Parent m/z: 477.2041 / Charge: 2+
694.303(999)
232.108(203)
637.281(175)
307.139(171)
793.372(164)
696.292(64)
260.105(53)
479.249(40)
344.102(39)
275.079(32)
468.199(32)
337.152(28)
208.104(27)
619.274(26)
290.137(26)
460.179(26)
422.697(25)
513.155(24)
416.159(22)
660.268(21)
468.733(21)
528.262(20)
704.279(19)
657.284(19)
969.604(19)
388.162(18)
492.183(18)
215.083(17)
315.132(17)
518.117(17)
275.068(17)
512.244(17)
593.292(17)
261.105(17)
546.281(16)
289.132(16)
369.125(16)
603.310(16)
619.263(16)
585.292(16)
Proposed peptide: C[Carbamidomethyl]VGC[Carbamidomethyl]GLC[Carbamidomethyl]K (0.99)
PTMs: carbamidomethylation on C1, carbamidomethylation on C4 and carbamidomethylation on C7
Elemental formula: C36H64N12O12S3
Precursor error: +0.8 ppm
Explained intensity: 58%
Bond coverage: 3 of 7
Protein match: 4Fe-4S ferredoxin-type domain-containing protein (NEF87_001208, A0ABY6HN34)
Species: Candidatus Lokiarchaeum
Order not shown by the fragments: C4-K8
Marked peaks: {"260.105": "b2", "275.079": "internal-GC[Carbamidomethyl]G", "289.132": "a3", "468.199": "p-H2O 2+", "637.281": "y5", "694.303": "y6", "793.372": "y7"}

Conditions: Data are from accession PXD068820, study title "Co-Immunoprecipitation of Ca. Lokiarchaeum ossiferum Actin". The sample comes from Candidatus Lokiarchaeum ossiferum. Peptides were produced with trypsin as the protease. Instrument of acquisition: timsTOF HT.